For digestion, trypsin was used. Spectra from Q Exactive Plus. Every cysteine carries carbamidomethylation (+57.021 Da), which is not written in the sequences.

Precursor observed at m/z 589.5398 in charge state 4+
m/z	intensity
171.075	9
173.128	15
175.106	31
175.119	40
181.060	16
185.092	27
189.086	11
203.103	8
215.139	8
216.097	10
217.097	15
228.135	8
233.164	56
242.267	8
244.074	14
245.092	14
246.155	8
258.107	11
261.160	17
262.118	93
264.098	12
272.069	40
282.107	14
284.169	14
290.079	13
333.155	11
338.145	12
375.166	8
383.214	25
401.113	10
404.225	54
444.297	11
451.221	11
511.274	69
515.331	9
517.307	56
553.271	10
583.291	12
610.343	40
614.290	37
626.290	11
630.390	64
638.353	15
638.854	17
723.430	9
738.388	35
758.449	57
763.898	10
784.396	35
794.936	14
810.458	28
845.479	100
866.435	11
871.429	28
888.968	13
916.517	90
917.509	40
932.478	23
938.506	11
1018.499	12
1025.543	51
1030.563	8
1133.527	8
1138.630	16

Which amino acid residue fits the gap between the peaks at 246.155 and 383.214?
Observed difference: 137.059. Matching residue: histidine (H). Residue mass: 137.059.

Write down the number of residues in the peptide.
The peptide is 22 residues long.

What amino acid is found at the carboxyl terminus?
It is arginine (R).

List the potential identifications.
ECTTSSTLAEHLSGASLVQHAR
ID confidence: confident
Close rivals: -

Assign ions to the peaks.
  175.119 y1
  216.097 internal-SGA
  246.155 y2
  272.069 b2-H2O
  290.079 b2
  338.145 internal-AEH
  383.214 y3
  511.274 y4
  610.343 y5
  638.353 y12++
  638.854 y12++ 13C
  723.430 y6
  738.388 y14++
  794.936 y15++
  810.458 y7
  888.968 y17++
  932.478 y18++
  938.506 y9
  1025.543 y10
  1138.630 y11